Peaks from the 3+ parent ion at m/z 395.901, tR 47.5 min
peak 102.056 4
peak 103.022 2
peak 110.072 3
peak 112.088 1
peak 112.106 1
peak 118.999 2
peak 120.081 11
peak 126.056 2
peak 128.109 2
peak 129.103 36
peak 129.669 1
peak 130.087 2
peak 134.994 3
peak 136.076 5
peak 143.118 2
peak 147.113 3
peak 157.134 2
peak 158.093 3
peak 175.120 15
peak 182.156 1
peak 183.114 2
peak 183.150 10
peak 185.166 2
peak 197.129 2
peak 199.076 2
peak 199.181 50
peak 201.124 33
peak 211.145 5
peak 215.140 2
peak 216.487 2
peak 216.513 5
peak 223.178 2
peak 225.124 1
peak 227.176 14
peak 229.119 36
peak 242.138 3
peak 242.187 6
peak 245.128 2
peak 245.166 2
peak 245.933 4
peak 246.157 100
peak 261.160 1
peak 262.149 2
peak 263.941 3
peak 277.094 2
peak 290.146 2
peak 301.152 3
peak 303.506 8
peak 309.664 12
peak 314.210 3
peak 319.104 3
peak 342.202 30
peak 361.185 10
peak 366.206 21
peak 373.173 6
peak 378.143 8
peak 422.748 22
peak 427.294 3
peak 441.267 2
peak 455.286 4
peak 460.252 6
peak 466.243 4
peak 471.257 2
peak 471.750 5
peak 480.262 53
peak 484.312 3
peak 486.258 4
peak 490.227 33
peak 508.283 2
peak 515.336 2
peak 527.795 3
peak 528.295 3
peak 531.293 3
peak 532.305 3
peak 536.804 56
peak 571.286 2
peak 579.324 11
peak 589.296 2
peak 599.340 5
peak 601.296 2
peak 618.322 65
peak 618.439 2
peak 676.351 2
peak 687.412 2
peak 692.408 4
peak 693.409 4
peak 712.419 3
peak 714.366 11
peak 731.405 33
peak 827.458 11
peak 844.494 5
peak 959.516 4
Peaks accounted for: y2+ at 246.157 | y5+ at 618.322 | y9++ at 536.804 | y8++ at 480.262 | a2+ at 199.181 | int(LD) at 229.119 | y4+ at 490.227 | int(LD-CO) at 201.124 | y6+ at 731.405 | b3+ at 342.202 | y7++ at 422.748 | y6++ at 366.206 | y1+ at 175.120 | b2+ at 227.176 | y5++ at 309.664 | y7-NH3+ at 827.458 | y3+ at 361.185 | int(LK) at 242.187 | int(KED) at 373.173 | y7+ at 844.494 | y8-NH3++ at 471.750 | y8+ at 959.516 | E immonium at 102.056 | b4+ at 455.286 | int(LKED) at 486.258 | y5-NH3++ at 301.152 | a3+ at 314.210 | y1-NH3+ at 158.093 | int(LLKE) at 484.312 | y9-NH3++ at 528.295 | a4+ at 427.294 | y9-H2O++ at 527.795 | y5-NH3+ at 601.296 | y8-H2O++ at 471.257 | R-NH3 immonium at 112.088
Suggested sequence: ILDLLKEDAR (very high)
Chemical formula: C52H92N14O17; Calculated mass: 1184.6765 Da; Matched intensity: 74%; Backbone bonds with an ion: 9 of 9; Precursor neutral mass: 1184.681 Da; Stretches of unproven order: none

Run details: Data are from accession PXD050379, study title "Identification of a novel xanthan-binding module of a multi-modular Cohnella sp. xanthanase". Species sampled: Cohnella sp. Protein cleavage by trypsin. MS instrument: Q Exactive HF | fragmentation: HCD.